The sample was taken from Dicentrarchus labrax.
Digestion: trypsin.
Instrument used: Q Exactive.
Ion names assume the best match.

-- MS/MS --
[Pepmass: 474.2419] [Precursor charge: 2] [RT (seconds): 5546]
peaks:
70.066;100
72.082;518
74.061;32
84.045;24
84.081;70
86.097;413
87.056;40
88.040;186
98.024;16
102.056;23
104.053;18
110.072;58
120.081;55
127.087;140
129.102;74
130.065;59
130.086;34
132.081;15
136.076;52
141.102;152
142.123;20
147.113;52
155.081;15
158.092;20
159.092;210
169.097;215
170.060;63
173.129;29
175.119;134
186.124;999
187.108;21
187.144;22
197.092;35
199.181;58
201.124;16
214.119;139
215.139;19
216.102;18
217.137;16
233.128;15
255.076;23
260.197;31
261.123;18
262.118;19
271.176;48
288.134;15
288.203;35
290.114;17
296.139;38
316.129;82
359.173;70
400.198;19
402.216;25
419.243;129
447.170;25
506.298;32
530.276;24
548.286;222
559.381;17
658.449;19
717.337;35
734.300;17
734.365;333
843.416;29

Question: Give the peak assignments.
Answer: 72.082 = immonium V, 84.045 = immonium E-H2O, 86.097 = immonium L/I, 87.056 = a1, 102.056 = immonium E, 104.053 = immonium M, 158.092 = y1-NH3, 159.092 = immonium W, 175.119 = y1, 186.124 = a2, 197.092 = b2-NH3, 214.119 = b2, 271.176 = y2-NH3, 288.134 = internal WE-CO, 288.203 = y2, 316.129 = internal WE, 359.173 = y5-NH3++, 400.198 = b3, 402.216 = y3-NH3, 419.243 = y3, 447.170 = internal WEM, 530.276 = y4-H2O, 548.286 = y4, 717.337 = y5-NH3, 734.365 = y5

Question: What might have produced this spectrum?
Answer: NVWEMLR
Assignment confidence: near certain, 99%

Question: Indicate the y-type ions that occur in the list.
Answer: y1, y2, y3, y4 and y5.

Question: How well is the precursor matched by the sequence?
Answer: The m/z calculates to 474.2420, so the error is -0.2 ppm.

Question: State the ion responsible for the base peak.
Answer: The signal at m/z 186.124 corresponds to a2, namely the first 2 residues (NV), charge 1+, minus CO.

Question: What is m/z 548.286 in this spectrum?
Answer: m/z 548.286: y4, the last 4 residues (EMLR), charge 1+.